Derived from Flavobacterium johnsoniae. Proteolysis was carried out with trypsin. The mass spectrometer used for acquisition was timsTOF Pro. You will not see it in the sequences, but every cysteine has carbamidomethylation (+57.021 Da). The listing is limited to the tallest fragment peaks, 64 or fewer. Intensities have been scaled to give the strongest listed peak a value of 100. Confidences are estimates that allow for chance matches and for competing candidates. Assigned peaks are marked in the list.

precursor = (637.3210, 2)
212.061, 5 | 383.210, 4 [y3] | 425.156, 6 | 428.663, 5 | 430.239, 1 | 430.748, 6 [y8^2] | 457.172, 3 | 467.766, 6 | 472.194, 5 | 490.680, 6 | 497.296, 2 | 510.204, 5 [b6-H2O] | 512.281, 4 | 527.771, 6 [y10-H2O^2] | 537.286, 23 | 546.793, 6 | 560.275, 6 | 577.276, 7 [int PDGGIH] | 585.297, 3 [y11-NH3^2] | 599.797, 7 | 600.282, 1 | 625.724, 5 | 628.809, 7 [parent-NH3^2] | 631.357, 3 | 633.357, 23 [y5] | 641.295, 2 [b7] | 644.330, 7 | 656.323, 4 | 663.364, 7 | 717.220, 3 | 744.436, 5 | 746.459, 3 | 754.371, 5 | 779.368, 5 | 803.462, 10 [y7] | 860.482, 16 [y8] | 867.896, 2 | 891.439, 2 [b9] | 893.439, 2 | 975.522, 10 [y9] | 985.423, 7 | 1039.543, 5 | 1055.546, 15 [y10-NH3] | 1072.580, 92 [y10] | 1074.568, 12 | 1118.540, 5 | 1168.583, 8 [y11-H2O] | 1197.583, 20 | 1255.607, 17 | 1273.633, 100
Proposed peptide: SNPDGGIHLHAR
Estimated probability: 99%
Could also be: none
Molecular formula: C53H84N20O17
Calculated monoisotopic mass: 1272.6323 Da
Precursor mass error: -3.8 ppm
Explained intensity: 41%
Bond coverage: 6 of 11